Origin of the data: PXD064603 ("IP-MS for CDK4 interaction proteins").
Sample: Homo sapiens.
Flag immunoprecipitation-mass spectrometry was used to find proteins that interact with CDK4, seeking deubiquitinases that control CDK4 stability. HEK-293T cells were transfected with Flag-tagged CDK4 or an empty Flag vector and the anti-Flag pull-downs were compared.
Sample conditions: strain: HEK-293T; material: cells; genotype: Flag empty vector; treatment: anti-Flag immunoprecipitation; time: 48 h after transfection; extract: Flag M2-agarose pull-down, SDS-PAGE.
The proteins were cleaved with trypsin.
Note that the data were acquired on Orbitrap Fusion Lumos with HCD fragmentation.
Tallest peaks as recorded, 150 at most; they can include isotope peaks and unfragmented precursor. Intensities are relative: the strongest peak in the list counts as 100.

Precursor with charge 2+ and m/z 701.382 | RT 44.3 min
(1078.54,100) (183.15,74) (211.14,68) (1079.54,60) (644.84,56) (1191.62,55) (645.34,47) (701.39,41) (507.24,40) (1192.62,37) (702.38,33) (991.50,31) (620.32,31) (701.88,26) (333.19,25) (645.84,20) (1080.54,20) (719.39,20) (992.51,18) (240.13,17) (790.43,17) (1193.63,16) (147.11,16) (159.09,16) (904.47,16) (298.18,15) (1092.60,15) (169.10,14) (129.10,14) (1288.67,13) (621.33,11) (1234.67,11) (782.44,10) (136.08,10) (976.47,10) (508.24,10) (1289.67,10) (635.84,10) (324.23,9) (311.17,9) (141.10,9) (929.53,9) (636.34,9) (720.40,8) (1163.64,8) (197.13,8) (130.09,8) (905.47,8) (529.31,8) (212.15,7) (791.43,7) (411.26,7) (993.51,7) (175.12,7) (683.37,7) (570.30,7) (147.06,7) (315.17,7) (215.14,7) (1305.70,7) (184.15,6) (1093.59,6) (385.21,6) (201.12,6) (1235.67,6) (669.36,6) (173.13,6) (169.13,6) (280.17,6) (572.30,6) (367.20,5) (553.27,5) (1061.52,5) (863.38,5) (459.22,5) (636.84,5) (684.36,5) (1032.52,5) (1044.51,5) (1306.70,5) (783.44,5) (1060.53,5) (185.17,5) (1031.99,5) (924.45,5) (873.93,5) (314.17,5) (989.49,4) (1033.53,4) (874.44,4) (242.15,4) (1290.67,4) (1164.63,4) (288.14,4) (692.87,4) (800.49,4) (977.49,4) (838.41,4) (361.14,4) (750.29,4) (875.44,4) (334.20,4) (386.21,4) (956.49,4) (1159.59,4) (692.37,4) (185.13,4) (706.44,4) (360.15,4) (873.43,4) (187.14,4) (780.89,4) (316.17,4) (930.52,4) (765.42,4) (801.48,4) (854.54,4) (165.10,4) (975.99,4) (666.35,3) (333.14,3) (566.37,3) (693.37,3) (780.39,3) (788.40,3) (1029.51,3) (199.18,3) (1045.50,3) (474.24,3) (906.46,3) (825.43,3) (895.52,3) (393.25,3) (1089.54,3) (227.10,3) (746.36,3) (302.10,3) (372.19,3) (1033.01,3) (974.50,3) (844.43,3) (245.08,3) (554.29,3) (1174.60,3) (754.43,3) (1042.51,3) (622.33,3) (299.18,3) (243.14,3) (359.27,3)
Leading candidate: LPLSSNAVLC(pam)WK
Probability correct: 90%
PTMs: propionamide on C10 | Formula: C64H104N16O17S | Matched intensity: 73% | Bond coverage: 11 of 11 | Organism: Homo sapiens | Order not fixed by the main ion series: none
Peak annotations:
129.10	y1-H2O
130.09	y1-NH3
147.11	y1
159.09	Imm-W
173.13	int(LS-CO)
183.15	a2
184.15	a2 isotope
201.12	int(LS)
211.14	b2
212.15	b2 isotope
280.17	int(PLS-H2O)
288.14	int(LC(pam))
298.18	int(PLS)
316.17	y2-NH3
324.23	b3
333.14	int(C(pam)W-CO)
333.19	y2
334.20	y2 isotope
360.15	int(SSNA)
361.14	int(C(pam)W)
372.19	int(SNAV)
385.21	int(PLSS)
393.25	b4-H2O
411.26	b4
507.24	y3
508.24	y3 isotope
620.32	y4
621.33	y4 isotope
622.33	y4 2nd isotope
635.84	y11-H2O 2+
636.34	y11-H2O 2+ isotope
636.84	y11-H2O 2+ 2nd isotope
644.84	y11 2+
645.34	y11 2+ isotope
645.84	y11 2+ 2nd isotope
666.35	b7-NH3
683.37	b7
692.37	p-H2O 2+
692.87	p-NH3 2+
693.37	p-NH3 2+ isotope
701.39	p 2+
701.88	p 2+ isotope
702.38	p 2+ 2nd isotope
719.39	y5
720.40	y5 isotope
765.42	b8-NH3
782.44	b8
783.44	b8 isotope
790.43	y6
791.43	y6 isotope
895.52	b9
904.47	y7
905.47	y7 isotope
991.50	y8
992.51	y8 isotope
993.51	y8 2nd isotope
1060.53	y9-H2O
1061.52	y9-H2O isotope
1078.54	y9
1079.54	y9 isotope
1080.54	y9 2nd isotope
1174.60	y10-NH3
1191.62	y10
1192.62	y10 isotope
1193.63	y10 2nd isotope
1288.67	y11
1289.67	y11 isotope
1290.67	y11 2nd isotope